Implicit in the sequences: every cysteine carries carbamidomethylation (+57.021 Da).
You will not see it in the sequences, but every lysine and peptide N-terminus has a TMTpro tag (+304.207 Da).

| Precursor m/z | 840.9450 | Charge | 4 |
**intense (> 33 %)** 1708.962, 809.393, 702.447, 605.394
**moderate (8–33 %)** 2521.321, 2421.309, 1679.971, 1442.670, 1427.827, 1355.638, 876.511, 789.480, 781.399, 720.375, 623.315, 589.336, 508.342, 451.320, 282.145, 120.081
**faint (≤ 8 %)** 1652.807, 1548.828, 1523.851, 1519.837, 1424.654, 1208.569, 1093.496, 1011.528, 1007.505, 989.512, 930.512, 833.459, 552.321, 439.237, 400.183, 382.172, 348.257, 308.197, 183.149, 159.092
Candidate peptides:
1. SCAWPTSNFSPLPPSPPIMISSPPGK [99%]
PTMs: only the fixed ones | Formula: C141[13C]14H240N32[15N]4O42S2 | Mass error: -1.0 ppm | Explained intensity: 80% | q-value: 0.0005 | Source protein: ENAH, actin regulator (Enah, A0A8I6GMP8) | Position in protein: 375-400 | Order taken from the database: S1-A3, P5-N8, P11-L12, P13-S15, P16-I20
Labelled peaks: 120.081 -> immonium F, 159.092 -> immonium W, 282.145 -> PPS internal, 308.197 -> PLP internal, 400.183 -> PTSN internal, 439.237 -> PPIM internal, 451.320 -> y1, 508.342 -> y2, 552.321 -> PPIMI internal, 589.336 -> PLPPSP internal, 605.394 -> y3, 623.315 -> b3, 702.447 -> y4, 781.399 -> a4, 789.480 -> y5, 809.393 -> b4, 876.511 -> y6, 1208.569 -> b8, 1355.638 -> b9, 1424.654 -> b10-H2O, 1427.827 -> y11, 1442.670 -> b10, 1652.807 -> b12, 1708.962 -> y14

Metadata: The sample was sourced from Rattus norvegicus. Sample conditions: material: hippocampus; time: aged (70 weeks old at start); tmt mix: ethanol gavage and water gavage rats; fraction: 5. Proteolysis: trypsin. MS instrument: Q Exactive HF.